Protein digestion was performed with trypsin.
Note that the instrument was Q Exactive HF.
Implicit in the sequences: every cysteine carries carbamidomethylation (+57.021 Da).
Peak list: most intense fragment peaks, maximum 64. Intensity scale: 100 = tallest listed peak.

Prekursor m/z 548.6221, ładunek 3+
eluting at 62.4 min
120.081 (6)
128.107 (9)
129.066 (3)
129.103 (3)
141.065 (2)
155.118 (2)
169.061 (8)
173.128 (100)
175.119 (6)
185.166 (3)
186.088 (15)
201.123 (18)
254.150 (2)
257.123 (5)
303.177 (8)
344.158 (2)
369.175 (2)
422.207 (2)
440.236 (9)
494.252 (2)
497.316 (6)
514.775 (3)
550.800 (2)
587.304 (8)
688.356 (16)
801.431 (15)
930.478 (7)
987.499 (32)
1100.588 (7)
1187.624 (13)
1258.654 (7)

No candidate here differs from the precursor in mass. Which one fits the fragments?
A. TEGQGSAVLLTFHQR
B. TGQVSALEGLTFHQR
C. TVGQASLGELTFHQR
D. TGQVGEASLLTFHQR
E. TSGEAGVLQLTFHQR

C, that is, TVGQASLGELTFHQR. Ion types: b and y; matched: 6 for A, 11 for B, 14 for C, 7 for D and 6 for E.

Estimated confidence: 0.99
Assigned peaks: 120.081 (Imm-F), 173.128 (a2), 175.119 (y1), 186.088 (GQ internal), 201.123 (b2), 257.123 (GQA internal), 303.177 (y2), 344.158 (GQAS internal), 369.175 (b4-NH3), 440.236 (y3), 494.252 (y8++), 550.800 (y9++), 587.304 (y4), 688.356 (y5), 801.431 (y6), 930.478 (y7), 987.499 (y8), 1100.588 (y9), 1187.624 (y10), 1258.654 (y11)